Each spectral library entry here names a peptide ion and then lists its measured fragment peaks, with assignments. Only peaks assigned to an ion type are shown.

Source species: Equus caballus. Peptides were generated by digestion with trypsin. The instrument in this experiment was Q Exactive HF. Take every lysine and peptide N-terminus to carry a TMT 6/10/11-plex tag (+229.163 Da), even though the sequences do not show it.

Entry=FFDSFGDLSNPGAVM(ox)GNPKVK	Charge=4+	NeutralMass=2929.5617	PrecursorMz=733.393
(120.081, 66) [imm F]
(155.081, 14) [internal PG]
(201.123, 8) [internal LS]
(226.118, 23) [internal PGA]
(230.170, 100) [intact tag]
(320.124, 8) [internal FGD]
(325.186, 7) [internal PGAV]
(376.275, 61) [y1+]
(377.238, 13) [b1+]
(465.331, 44) [y4++]
(475.344, 8) [y2+]
(522.352, 8) [y5++]
(524.308, 12) [b2+]
(524.650, 24) [y11+++]
(550.863, 29) [y6++]
(592.381, 29) [y7-CH4SO++]
(624.380, 19) [y7++]
(639.333, 41) [b3+]
(641.916, 23) [y8-CH4SO++]
(673.914, 9) [y8++]
(705.945, 22) [y10-CH4SO++]
(708.356, 17) [b4-H2O+]
(726.366, 50) [b4+]
(737.944, 14) [y10++]
(754.471, 52) [y11-CH4SO++]
(786.470, 34) [y11++]
(845.439, 7) [a5+]
(873.433, 13) [b5+]
(929.655, 21) [y4+]
(930.455, 11) [b6+]
(1045.482, 89) [b7+]
(1100.719, 8) [y6+]
(1158.566, 7) [b8+]
(1227.590, 8) [b9-H2O+]
(1245.598, 7) [b9+]
(1359.641, 9) [b10+]
END
Est. probability: 99%

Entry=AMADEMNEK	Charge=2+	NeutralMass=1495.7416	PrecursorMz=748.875
(230.170, 100) [intact tag]
(273.212, 17) [a1+]
(301.207, 41) [b1+]
(376.276, 32) [y1+]
(404.252, 9) [a2+]
(432.248, 24) [b2+]
(475.290, 3) [a3+]
(487.307, 2) [y2-H2O+]
(503.285, 12) [b3+]
(505.318, 11) [y2+]
(602.335, 3) [y3-NH3+]
(618.312, 47) [b4+]
(619.361, 12) [y3+]
(739.871, 5) [precursor-H2O++]
(740.367, 6) [precursor-NH3++]
(850.399, 3) [a6+]
(861.434, 4) [y5-H2O+]
(878.395, 10) [b6+]
(879.447, 18) [y5+]
(964.445, 2) [a7+]
(977.441, 2) [y6-NH3+]
(992.439, 11) [b7+]
(994.471, 10) [y6+]
(1065.511, 13) [y7+]
(1093.486, 3) [a8+]
(1121.481, 8) [b8+]
(1196.550, 11) [y8+]
END
Est. probability: 99%